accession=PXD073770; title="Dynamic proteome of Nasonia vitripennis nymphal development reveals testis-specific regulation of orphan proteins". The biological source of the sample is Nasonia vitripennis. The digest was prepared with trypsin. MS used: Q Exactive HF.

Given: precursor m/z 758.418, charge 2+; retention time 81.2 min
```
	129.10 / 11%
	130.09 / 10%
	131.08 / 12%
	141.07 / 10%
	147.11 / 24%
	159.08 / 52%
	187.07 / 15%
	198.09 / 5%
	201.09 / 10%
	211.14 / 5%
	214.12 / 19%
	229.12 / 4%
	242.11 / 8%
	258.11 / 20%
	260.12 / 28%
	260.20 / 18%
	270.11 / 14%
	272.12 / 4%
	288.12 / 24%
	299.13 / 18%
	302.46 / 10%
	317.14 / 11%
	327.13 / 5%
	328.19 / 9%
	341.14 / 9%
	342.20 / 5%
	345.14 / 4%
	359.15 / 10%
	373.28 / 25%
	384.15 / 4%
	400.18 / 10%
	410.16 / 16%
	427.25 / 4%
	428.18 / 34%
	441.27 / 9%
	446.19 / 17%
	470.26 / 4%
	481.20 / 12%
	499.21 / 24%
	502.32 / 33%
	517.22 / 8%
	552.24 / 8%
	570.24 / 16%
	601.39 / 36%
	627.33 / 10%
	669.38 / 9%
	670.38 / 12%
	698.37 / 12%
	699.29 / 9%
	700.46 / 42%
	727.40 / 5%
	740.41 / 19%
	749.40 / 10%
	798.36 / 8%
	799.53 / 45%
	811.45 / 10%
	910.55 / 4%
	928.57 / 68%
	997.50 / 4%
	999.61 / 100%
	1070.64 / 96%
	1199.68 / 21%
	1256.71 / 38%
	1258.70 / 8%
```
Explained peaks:
- 129.10: y1-H2O+
- 130.09: y1-NH3+
- 131.08: a2+
- 141.07: b2-H2O+
- 147.11: y1+
- 159.08: b2+
- 187.07: internal GE
- 201.09: internal EA
- 229.12: internal EV
- 242.11: b3-H2O+
- 258.11: internal GEA
- 260.12: b3+
- 260.20: y2+
- 270.11: internal TGE-H2O
- 272.12: internal EAA
- 288.12: internal TGE
- 299.13: b4-H2O+
- 317.14: b4+
- 328.19: internal EVV
- 342.20: internal VEL
- 345.14: internal GTGE
- 359.15: internal TGEA
- 373.28: y3+
- 427.25: internal EVVV
- 428.18: b5-H2O+
- 441.27: internal VVEL
- 446.19: b5+
- 499.21: b6-H2O+
- 502.32: y4+
- 517.22: b6+
- 601.39: y5+
- 670.38: y13-H2O++
- 699.29: b8-H2O+
- 700.46: y6+
- 749.40: p-H2O++
- 798.36: b9-H2O+
- 799.53: y7+
- 910.55: y8-H2O+
- 928.57: y8+
- 999.61: y9+
- 1070.64: y10+
- 1199.68: y11+
- 1256.71: y12+
Best candidate: TGTGEAAEVVVELIK [firm]
PTMs: none
Monoisotopic mass: 1514.8192 Da
Cleavages seen: 13 of 14
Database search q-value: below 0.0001
Protein match: Apolipophorins (100120378, A0A7M7G5E8)
Location: 363-377
Species: Nasonia vitripennis
Precursor neutral mass: 1514.821 Da
Order taken from the database: T1-G2